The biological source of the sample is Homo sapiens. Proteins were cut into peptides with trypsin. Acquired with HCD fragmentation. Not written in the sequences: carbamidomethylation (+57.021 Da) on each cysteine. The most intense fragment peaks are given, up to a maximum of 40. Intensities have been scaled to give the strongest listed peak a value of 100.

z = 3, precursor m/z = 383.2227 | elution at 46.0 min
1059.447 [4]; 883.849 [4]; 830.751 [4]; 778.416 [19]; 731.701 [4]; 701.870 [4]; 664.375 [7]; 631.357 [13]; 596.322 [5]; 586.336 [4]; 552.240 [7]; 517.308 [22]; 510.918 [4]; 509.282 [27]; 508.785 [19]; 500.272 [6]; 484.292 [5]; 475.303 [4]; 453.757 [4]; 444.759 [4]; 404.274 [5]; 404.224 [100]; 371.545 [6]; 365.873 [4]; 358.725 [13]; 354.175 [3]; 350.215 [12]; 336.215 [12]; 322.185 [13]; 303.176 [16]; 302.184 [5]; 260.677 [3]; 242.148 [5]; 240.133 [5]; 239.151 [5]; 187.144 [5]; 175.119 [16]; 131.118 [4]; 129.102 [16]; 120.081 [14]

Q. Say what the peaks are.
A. y1 +R at 175.119, y2 +Q at 303.176, y3 +T at 404.224, y4 +L at 517.308, y5 +F at 664.375, y6 +N at 778.416, y7 2+ +K at 453.757, b2 +LQ at 242.148, b4 +KN at 484.292, b5 +F at 631.357, y7-H2O 2+ at 444.759, y8-H2O 2+ at 508.785, y8-NH3 2+ at 509.282, imm F at 120.081

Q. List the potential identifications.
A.
* LQKNFLTQR - 99%

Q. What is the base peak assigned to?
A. What appears at m/z 404.224 is y3, namely the last 3 residues (TQR), charge 1+.

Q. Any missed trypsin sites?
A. 1 (after K3).

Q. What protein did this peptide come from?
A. Uncharacterized protein C10orf62 (C10orf62, Q5T681), residues 178 to 186.

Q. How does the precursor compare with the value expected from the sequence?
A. Computed m/z 383.2243, giving -4.1 ppm error.